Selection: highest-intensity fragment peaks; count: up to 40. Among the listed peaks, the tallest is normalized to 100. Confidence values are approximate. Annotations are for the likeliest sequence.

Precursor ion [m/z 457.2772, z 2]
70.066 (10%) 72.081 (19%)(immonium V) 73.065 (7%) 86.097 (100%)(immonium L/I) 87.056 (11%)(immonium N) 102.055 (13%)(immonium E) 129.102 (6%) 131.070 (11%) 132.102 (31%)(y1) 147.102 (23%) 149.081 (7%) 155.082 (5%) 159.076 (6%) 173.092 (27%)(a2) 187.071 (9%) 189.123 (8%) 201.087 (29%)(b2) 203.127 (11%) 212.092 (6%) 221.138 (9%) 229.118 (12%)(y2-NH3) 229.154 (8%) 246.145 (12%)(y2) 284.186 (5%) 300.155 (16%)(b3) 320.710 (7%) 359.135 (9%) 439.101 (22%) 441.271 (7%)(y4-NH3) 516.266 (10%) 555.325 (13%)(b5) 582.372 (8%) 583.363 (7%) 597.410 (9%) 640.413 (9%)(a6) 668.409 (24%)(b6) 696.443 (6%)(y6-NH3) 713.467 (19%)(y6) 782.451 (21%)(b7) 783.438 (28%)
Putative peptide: AEVRVINL (confidence 99%)
Calculated mass: 912.5393 Da | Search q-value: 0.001 | Protein's organism: Homo sapiens | Measured neutral mass: 912.540 Da | Stretches of unproven order: A1-E2, R4-V5

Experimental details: organism=Homo sapiens. Conditions of this sample: strain: HMy2.C1R transfected with HLA-B*40:02; material: B lymphoblastoid cells; extract: HLA class I-bound peptides (W6/32 immunoaffinity, acid elution). The spectra come from peptides that were not subjected to protease digestion. Mass spectrometer: Q Exactive. Fragmentation method: HCD.